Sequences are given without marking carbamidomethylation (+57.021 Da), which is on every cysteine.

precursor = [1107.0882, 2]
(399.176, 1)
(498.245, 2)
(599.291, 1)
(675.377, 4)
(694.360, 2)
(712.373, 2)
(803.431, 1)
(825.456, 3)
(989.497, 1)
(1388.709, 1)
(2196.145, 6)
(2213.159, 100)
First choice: NHFVTILGTIQGEQPGFINK - fairly high
Modifications: none; Formula: C101H157N27O29; Monoisotopic mass: 2212.1641 Da; Intensity explained: 95%; Bond coverage: 8 of 19; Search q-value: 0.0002; Source protein: Outer membrane protein Slp (slp, P37194); Location: 109-128; Observed mass: 2212.162 Da
Explained peaks:
399.176: b3
498.245: b4
599.291: b5
675.377: y6
694.360: b6-H2O
712.373: b6
803.431: y7
825.456: b7
989.497: y9
1388.709: y13
2213.159: p

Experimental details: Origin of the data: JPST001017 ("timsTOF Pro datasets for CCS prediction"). The sample originates from Escherichia coli. Sample conditions: run type: fraction series; extract: tryptic digest, SCX StageTip fractionation; fraction: SCX fraction 2. Proteolytic enzyme: trypsin. Instrument | timsTOF Pro.